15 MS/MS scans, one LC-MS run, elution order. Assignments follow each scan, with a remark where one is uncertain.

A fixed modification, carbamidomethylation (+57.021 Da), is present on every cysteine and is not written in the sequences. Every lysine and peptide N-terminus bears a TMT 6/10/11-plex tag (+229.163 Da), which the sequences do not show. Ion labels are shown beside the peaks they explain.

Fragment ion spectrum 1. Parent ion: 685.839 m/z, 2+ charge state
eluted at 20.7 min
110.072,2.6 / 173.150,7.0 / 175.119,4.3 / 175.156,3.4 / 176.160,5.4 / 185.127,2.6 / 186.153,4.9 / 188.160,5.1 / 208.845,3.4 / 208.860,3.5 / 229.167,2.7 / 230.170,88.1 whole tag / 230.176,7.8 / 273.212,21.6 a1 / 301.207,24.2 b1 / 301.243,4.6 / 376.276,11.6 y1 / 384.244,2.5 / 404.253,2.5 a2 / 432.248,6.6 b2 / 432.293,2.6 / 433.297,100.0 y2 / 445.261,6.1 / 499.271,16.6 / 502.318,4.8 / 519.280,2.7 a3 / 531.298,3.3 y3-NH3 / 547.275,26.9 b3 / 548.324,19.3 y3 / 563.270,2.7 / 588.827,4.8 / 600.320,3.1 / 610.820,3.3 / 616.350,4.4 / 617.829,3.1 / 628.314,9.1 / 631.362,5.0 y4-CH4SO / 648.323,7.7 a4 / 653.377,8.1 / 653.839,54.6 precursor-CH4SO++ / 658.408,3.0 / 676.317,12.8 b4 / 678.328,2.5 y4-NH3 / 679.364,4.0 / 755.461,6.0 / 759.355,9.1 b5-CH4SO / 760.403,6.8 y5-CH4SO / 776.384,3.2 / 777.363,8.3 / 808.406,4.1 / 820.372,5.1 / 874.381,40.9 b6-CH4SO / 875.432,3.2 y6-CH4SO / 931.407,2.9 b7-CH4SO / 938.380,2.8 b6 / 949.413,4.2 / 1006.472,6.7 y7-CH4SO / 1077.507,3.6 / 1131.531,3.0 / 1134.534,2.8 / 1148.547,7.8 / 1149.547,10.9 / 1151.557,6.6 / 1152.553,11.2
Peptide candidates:
* AMDEM(ox)N(deam)GK | 0.98

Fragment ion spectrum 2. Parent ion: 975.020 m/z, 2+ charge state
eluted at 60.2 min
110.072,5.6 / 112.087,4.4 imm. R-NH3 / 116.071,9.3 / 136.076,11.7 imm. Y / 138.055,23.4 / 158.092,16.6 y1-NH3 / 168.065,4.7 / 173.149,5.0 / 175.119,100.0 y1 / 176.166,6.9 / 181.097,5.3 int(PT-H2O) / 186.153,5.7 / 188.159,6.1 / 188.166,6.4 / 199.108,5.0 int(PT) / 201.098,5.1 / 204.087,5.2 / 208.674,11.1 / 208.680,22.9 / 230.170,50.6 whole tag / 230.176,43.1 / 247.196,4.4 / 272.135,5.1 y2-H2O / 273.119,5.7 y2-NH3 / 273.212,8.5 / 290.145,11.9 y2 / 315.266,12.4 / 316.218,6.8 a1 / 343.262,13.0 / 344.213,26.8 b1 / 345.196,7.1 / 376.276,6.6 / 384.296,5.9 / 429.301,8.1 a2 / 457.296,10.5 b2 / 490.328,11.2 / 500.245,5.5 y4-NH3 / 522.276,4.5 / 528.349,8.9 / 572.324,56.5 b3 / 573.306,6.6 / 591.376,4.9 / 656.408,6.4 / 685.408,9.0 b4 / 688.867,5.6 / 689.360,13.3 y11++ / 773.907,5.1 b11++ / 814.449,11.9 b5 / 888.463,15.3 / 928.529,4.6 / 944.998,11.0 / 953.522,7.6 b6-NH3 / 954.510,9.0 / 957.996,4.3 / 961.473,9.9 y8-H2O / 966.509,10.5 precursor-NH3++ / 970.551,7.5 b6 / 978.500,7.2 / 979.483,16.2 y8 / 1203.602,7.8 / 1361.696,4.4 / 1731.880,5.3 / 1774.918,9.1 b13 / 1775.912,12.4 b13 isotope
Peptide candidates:
* NLDIERPTYTNLN(deam)R | 0.99

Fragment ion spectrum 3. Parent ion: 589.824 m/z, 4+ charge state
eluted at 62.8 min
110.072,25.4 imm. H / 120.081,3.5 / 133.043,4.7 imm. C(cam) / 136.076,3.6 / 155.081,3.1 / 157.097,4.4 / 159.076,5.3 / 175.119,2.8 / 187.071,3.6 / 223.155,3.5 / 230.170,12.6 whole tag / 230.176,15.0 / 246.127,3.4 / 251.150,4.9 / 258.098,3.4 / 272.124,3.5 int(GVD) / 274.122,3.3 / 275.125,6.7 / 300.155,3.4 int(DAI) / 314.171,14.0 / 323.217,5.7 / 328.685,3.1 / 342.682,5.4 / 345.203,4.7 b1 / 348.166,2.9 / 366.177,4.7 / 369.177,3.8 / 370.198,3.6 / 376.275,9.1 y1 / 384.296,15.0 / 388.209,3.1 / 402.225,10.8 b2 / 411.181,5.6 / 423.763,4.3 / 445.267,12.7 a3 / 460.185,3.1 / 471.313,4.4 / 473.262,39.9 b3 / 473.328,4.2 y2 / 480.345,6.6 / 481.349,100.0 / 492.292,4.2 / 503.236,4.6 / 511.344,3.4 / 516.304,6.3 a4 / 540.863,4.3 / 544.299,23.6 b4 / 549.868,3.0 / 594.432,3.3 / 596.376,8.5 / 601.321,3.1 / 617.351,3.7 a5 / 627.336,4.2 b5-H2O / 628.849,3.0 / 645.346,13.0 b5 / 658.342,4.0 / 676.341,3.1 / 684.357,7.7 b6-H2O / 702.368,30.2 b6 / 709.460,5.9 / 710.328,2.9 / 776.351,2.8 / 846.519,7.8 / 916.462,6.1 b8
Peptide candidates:
* DGAATGVDAICTHRLDPK as its M+1 isotope | 0.90

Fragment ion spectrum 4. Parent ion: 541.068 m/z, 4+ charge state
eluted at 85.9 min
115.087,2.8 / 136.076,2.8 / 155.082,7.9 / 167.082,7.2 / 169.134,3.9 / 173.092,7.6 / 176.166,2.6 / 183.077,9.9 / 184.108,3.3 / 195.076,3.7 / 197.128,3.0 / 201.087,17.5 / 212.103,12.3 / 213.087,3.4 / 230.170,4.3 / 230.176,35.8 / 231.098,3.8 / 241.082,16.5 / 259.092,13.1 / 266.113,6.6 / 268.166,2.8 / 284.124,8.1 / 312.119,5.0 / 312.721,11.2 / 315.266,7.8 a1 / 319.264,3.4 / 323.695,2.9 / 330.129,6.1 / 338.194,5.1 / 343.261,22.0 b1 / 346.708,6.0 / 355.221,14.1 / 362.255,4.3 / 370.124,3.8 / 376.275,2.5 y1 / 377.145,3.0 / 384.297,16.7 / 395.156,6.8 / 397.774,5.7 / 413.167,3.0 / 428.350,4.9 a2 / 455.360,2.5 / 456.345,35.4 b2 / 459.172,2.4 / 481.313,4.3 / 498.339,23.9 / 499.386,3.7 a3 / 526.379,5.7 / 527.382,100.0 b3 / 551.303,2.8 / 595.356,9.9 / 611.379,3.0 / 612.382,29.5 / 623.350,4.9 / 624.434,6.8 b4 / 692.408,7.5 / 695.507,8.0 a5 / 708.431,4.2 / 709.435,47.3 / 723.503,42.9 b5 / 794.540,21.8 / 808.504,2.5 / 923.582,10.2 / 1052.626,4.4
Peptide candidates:
* LLAPVNCPIADFLMK as its M+1 isotope | 0.30

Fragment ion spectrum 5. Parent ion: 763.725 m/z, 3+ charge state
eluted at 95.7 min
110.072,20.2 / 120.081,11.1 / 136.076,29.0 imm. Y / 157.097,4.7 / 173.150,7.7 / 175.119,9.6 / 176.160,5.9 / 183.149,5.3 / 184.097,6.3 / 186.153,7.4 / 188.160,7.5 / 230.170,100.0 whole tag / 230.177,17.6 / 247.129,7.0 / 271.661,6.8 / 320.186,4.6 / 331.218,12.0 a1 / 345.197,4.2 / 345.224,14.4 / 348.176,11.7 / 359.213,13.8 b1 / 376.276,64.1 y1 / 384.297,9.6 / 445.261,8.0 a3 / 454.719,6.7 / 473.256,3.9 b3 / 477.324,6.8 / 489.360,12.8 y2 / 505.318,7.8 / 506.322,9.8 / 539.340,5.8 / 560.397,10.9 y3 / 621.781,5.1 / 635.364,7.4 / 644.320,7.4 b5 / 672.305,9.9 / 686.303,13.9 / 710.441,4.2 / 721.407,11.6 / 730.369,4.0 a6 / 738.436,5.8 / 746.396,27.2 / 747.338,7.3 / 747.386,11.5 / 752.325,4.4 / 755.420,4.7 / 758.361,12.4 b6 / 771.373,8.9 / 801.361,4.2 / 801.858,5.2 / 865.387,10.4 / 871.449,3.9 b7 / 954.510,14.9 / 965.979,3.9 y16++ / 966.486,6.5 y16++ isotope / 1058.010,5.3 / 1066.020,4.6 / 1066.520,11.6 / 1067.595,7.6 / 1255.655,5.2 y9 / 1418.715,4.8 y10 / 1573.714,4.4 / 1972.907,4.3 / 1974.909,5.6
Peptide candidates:
* EGGGNNLYGEEMVQALK with a sodium ion in place of a proton (+21.982 Da) (unlocalised) | 0.90

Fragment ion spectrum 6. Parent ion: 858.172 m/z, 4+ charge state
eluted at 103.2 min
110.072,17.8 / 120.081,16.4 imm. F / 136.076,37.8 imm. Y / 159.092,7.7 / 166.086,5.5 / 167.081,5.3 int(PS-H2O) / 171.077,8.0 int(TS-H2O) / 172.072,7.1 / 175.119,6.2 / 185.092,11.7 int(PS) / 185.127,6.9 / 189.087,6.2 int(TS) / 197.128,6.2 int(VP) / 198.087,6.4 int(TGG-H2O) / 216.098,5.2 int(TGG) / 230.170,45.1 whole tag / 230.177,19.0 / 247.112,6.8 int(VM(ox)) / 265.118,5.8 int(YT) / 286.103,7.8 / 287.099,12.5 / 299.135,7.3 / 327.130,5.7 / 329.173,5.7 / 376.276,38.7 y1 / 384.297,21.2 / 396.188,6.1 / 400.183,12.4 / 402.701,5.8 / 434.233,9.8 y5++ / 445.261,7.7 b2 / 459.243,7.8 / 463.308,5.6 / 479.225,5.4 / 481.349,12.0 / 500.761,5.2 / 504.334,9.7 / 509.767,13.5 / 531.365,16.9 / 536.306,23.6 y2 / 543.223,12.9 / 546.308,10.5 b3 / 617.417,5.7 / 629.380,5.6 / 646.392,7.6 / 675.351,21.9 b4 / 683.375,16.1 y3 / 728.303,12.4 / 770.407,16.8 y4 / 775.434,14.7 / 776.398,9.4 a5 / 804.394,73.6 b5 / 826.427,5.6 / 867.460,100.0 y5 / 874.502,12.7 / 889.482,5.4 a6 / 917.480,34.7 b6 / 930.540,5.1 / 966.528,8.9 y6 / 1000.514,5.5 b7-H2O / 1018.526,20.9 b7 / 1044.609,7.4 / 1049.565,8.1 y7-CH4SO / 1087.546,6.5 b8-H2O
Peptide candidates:
* SQTEEITSTTDSVYTGGTEVM(ox)VPSFCK as its M+1 isotope | 0.90

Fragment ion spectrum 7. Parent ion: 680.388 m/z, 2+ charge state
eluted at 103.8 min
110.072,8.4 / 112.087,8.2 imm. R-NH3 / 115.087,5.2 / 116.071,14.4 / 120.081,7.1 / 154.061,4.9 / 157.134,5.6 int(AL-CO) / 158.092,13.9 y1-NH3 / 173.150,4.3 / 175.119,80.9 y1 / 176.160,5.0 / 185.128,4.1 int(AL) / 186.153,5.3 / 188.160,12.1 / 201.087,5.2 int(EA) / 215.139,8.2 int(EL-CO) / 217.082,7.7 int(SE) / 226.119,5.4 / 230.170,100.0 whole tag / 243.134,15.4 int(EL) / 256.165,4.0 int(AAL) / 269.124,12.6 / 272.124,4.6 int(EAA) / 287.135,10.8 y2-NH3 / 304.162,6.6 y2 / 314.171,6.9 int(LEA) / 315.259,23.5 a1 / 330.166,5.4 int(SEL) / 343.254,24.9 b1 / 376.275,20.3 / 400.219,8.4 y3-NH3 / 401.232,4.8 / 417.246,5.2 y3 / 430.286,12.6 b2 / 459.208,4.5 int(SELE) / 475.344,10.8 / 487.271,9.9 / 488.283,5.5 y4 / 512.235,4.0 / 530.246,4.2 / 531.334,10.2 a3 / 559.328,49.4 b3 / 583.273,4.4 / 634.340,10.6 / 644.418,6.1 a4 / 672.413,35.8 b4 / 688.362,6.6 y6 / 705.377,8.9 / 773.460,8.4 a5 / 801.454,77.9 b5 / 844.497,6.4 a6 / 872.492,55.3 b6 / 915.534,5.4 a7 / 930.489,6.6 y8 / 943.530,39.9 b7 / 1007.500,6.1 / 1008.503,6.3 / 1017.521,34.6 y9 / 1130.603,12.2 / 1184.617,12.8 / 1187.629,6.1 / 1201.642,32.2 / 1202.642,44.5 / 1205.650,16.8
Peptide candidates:
* LSELEAALQ(deam)R | 0.99

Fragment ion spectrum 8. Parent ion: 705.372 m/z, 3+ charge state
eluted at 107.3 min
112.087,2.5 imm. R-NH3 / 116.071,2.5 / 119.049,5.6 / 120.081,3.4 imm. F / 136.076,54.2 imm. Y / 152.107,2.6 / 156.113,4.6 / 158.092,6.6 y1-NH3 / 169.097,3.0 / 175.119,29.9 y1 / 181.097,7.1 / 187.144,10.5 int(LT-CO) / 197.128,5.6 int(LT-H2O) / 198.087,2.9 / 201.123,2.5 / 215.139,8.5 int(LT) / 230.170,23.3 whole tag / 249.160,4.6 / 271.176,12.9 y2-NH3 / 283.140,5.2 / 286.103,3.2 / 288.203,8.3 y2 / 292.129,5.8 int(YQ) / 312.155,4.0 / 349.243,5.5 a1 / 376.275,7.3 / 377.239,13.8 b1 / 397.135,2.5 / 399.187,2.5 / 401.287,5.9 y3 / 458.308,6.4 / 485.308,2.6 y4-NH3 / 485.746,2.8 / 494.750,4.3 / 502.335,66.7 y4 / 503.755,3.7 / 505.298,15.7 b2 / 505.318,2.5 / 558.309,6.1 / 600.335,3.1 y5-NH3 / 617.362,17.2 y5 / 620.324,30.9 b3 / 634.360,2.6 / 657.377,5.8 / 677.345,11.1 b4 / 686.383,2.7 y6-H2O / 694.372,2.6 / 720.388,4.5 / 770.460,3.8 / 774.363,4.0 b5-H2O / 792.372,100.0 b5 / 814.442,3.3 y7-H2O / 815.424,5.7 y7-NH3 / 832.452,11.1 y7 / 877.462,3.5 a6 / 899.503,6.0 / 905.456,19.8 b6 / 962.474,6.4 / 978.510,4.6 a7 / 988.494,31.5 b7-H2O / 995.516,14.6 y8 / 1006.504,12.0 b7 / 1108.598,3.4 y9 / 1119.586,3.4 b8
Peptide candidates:
* FQDGDLTLYQSN(deam)TILR | 0.99

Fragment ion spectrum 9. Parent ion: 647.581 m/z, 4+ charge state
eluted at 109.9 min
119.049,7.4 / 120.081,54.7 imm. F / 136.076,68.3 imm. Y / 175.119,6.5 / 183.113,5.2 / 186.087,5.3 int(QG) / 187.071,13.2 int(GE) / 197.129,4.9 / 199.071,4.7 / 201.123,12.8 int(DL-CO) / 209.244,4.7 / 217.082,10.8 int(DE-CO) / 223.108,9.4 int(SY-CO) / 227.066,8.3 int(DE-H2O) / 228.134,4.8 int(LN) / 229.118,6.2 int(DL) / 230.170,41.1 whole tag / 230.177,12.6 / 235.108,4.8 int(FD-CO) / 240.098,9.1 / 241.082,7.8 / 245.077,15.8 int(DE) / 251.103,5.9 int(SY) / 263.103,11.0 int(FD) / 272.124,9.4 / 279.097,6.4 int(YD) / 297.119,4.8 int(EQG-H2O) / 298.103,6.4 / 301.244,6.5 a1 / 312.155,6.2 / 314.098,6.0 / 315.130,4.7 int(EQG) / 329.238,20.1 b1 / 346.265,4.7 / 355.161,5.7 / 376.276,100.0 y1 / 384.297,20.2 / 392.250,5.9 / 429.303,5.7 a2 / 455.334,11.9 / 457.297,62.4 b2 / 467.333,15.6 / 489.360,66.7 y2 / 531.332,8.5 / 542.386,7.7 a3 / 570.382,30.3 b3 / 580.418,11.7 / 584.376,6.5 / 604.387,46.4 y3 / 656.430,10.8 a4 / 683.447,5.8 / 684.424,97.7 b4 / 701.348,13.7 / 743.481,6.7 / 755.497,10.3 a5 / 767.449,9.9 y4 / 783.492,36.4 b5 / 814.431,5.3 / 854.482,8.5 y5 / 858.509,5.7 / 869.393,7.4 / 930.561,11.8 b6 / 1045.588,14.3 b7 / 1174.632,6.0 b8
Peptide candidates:
* VQLNVFDEQGEEDSYDLK as its M+1 isotope | 0.99

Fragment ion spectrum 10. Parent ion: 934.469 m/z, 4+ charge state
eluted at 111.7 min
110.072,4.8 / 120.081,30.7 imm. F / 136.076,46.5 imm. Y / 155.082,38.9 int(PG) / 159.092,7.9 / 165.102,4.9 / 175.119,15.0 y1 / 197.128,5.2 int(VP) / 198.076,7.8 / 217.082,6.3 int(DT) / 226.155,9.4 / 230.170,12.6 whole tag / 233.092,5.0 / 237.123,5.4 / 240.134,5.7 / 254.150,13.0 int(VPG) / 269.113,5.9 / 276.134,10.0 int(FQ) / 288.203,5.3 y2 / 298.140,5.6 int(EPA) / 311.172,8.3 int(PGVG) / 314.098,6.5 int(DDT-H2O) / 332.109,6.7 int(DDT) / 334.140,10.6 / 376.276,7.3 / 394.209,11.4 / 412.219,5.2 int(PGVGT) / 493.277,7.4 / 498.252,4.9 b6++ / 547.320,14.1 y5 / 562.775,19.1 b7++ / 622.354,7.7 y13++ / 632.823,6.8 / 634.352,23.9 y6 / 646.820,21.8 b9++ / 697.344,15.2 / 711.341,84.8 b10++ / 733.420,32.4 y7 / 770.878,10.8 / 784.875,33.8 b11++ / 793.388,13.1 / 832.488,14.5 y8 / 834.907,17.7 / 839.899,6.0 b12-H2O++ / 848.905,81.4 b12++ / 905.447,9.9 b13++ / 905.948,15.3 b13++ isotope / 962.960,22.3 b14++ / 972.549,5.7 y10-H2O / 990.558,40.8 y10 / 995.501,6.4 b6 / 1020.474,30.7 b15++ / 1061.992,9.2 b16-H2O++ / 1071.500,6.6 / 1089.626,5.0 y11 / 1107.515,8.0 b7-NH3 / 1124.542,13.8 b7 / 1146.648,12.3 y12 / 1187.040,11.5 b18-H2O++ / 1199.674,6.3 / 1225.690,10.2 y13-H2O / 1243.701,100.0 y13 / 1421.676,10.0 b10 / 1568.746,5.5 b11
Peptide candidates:
* TSYREEEPAEFQIDDTYSVPGVGTVVSGTTLR as its M+2 isotope | 0.99

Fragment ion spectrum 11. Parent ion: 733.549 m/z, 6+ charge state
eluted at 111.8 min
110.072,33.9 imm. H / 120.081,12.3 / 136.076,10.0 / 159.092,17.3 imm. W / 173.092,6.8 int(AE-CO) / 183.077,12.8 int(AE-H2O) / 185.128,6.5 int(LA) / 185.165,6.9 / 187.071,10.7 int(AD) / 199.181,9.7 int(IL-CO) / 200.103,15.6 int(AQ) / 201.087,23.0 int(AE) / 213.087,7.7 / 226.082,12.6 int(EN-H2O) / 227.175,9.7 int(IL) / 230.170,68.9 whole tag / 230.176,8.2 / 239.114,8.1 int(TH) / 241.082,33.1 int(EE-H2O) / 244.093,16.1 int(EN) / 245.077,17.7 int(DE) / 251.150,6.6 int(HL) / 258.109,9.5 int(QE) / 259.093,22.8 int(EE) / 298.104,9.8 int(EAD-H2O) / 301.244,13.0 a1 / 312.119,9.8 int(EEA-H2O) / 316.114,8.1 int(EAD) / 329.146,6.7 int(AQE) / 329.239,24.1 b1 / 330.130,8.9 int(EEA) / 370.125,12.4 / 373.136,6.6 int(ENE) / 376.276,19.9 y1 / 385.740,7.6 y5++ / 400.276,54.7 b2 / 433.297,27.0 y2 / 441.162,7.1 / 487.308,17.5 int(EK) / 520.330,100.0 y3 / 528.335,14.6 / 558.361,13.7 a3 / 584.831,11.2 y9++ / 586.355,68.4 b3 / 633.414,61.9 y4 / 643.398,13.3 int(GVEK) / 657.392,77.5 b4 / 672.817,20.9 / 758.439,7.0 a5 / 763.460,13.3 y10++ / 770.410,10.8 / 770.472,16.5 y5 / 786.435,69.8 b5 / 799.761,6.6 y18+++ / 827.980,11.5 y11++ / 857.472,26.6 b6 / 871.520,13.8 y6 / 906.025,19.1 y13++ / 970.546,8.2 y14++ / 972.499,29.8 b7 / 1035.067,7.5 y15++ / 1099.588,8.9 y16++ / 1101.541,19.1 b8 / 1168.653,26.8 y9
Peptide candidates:
* VAWAEADENEEEAVILAQEEEGVEKPAETHLSGK as its M+1 isotope | 0.99

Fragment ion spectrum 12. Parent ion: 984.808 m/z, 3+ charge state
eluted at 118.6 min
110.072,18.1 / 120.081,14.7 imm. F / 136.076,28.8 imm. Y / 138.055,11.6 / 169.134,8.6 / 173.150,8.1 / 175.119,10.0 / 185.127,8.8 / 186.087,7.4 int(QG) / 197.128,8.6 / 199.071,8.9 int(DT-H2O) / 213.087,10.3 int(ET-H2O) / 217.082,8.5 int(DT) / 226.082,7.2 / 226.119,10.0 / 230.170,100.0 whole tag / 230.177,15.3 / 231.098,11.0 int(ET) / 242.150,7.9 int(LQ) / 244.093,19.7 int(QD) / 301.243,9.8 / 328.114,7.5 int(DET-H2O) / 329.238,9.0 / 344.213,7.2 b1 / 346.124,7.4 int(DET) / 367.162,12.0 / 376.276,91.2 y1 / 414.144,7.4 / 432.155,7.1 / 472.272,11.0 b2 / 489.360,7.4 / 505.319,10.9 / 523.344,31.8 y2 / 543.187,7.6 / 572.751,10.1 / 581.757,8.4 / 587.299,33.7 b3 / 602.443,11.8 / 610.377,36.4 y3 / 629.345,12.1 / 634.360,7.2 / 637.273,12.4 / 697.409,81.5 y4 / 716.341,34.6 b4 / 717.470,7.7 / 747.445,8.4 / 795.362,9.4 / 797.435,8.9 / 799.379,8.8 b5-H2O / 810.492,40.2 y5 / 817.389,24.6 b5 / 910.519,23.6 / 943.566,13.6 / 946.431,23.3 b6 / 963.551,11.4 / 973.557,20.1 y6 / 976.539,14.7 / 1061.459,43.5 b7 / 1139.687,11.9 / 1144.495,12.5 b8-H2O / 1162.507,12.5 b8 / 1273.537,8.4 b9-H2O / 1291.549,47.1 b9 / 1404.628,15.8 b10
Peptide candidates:
* NQDETEDTELQGM(ox)NEYLSSFK | 0.90

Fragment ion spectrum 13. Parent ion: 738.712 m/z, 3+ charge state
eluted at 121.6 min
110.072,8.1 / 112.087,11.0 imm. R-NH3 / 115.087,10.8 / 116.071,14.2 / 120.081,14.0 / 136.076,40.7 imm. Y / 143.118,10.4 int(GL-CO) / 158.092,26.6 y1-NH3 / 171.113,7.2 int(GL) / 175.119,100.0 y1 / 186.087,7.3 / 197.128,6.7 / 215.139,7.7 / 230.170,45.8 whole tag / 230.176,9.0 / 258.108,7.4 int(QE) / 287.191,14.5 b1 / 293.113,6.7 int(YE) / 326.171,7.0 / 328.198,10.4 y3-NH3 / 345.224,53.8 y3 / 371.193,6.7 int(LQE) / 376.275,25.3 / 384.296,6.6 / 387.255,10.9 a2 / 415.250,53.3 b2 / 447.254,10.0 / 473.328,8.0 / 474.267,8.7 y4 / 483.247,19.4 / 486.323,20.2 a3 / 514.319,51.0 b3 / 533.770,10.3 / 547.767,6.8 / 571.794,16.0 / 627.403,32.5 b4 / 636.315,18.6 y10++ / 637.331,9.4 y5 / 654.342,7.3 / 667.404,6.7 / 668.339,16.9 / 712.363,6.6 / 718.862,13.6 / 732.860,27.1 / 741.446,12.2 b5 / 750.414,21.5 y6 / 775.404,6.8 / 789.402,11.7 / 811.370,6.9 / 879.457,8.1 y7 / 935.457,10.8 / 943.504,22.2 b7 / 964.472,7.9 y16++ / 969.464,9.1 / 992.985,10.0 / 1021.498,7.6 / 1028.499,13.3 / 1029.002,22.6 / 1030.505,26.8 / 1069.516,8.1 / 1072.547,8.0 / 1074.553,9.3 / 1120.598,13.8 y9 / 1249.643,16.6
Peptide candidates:
* GQVLNSDELQELYEGLR + a sodium ion in place of a proton (+21.982 Da) (site open) | 0.90

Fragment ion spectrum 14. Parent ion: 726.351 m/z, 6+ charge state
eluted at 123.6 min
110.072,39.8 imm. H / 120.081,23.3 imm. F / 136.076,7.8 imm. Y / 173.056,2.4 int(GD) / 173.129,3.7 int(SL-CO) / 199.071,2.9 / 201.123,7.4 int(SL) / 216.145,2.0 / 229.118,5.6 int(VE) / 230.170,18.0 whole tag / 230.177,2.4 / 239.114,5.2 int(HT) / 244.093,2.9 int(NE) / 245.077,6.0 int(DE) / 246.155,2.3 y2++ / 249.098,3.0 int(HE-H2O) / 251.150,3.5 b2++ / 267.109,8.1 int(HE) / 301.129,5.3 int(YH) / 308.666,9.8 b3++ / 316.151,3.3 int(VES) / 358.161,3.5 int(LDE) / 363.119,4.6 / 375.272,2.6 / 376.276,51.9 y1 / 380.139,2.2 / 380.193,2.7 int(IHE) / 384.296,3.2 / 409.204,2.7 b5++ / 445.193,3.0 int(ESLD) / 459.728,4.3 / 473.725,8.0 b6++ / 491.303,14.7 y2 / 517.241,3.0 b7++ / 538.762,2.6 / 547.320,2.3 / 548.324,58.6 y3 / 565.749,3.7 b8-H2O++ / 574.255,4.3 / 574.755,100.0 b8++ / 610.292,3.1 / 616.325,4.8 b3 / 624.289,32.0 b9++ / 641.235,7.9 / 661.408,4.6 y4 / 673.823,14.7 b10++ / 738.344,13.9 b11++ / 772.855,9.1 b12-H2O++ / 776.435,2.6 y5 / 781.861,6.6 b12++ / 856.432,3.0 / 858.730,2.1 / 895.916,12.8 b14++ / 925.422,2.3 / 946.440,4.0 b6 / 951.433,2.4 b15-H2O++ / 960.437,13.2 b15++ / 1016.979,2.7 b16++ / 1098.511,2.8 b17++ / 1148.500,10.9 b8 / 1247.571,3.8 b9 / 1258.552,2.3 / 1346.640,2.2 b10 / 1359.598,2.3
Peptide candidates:
* RDDSNESDVVESLDEIYHTGTFAQIHEMQDLGDK as its M+1 isotope | 0.98

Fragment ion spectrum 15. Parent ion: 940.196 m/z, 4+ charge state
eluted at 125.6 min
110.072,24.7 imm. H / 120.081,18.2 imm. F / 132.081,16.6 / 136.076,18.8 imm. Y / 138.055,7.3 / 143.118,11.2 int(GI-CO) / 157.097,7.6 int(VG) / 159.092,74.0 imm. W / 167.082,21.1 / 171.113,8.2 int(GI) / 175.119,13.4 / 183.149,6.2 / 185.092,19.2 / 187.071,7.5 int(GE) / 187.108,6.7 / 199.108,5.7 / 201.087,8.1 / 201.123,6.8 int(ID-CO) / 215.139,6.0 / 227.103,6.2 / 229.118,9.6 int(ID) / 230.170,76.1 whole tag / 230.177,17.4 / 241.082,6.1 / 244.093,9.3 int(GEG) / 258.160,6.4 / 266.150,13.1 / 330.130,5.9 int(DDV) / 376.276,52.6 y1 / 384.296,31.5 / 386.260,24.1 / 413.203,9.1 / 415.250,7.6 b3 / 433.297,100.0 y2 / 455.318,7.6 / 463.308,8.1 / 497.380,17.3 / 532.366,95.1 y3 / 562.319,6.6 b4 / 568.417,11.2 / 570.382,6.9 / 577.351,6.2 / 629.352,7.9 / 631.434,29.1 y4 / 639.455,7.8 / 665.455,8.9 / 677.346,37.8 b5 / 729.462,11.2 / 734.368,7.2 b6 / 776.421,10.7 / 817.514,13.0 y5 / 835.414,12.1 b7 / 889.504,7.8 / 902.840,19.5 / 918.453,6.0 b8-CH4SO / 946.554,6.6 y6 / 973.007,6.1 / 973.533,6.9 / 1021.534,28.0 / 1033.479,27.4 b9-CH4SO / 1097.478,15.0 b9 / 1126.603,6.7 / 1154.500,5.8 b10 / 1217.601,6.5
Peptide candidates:
* GGAFDGTM(ox)N(deam)GPFGHGYGEGAGEGIDDVEWVVGK | 0.90

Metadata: Biological source: Homo sapiens. Sample conditions: run type: fraction series; material: cells; fraction: 3. The digestion used trypsin. For these measurements the instrument was Q Exactive HF and fragmentation was done by HCD.